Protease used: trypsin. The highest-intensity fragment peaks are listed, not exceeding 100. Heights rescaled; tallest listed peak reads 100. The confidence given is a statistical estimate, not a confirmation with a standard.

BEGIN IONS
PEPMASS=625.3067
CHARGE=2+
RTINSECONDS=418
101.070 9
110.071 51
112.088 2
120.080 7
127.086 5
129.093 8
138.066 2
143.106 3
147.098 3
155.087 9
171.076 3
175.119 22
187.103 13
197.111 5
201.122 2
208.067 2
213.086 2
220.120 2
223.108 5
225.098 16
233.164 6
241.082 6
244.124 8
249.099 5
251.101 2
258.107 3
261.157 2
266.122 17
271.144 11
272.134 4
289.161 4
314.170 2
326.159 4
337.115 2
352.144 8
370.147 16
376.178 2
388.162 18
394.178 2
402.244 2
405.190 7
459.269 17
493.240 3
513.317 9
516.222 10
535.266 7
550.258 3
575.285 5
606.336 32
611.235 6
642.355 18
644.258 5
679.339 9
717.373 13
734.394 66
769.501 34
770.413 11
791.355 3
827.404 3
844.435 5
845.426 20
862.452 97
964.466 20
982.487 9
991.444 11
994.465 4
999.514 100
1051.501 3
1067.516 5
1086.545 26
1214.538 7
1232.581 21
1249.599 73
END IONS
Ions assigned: 175.119: y1 | 289.161: y2 | 402.244: y3 | 459.269: y4 | 606.336: y5 | 734.394: y6 | 862.452: y7 | 999.514: y8 | 1086.545: y9 | 251.101: b2 | 388.162: b3 | 516.222: b4 | 791.355: b6 | 272.134: y2-NH3 | 717.373: y6-NH3 | 845.426: y7-NH3 | 982.487: y8-NH3 | 535.266: y9-NH3++ | 370.147: b3-H2O | 223.108: a2 | 1249.599: prec | 225.098: internal SH | 101.070: Q immonium | 110.071: H immonium | 112.088: R-NH3 immonium | 120.080: F immonium
Sequence: YSHQQFGLNR
Reliability: 0.99
Mods: none
Elemental formula: C55H80N18O16
Mass error: -0.9 ppm
Explained intensity: 66%
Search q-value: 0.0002
Order taken from the database: none